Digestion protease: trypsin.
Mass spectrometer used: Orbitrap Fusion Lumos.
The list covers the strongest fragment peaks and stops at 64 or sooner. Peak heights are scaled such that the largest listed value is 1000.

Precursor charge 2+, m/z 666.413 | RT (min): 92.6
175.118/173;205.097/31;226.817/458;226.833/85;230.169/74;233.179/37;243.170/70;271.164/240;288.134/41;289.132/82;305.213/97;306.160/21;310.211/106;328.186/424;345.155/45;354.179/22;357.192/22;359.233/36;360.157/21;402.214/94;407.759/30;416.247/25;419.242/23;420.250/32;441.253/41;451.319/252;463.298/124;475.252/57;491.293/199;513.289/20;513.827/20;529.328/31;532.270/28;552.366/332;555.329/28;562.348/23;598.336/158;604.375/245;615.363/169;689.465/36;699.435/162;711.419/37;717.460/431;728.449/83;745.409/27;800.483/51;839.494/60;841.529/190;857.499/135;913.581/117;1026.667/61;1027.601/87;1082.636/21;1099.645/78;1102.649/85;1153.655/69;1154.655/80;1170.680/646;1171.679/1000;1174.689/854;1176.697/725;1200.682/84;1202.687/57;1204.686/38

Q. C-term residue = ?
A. R, that is, arginine.

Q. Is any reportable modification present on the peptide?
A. Yes, as follows: a TMTpro tag on the N-terminus.

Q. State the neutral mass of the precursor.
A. 1330.811 Da, where the mass equals 2 times (m/z − 1.00728).

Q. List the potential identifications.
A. [TMTpro]-WLLPVLMR
Posterior probability: 0.99

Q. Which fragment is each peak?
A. 175.118 (y1), 289.132 (y2-NH3), 305.213 (intact tag), 306.160 (y2), 310.211 (internal-LPV), 402.214 (y3-NH3), 419.242 (y3), 441.253 (internal-PVLM), 463.298 (a1), 491.293 (b1), 598.336 (y5-NH3), 604.375 (b2), 615.363 (y5), 689.465 (a3), 711.419 (y6-NH3), 717.460 (b3), 728.449 (y6), 841.529 (y7), 913.581 (b5), 1026.667 (b6)

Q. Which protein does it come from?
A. Glutamine-dependent NAD(+) synthetase (nadE, Q6MGT5), residues 499 to 506.

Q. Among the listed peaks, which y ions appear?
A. y1, y2, y3, y5, y6 and y7.

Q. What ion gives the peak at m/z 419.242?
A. That's y3 at m/z 419.242, in other words the last 3 residues (LMR), charge 1+.

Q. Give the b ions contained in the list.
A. b1, b2, b3, b5 and b6.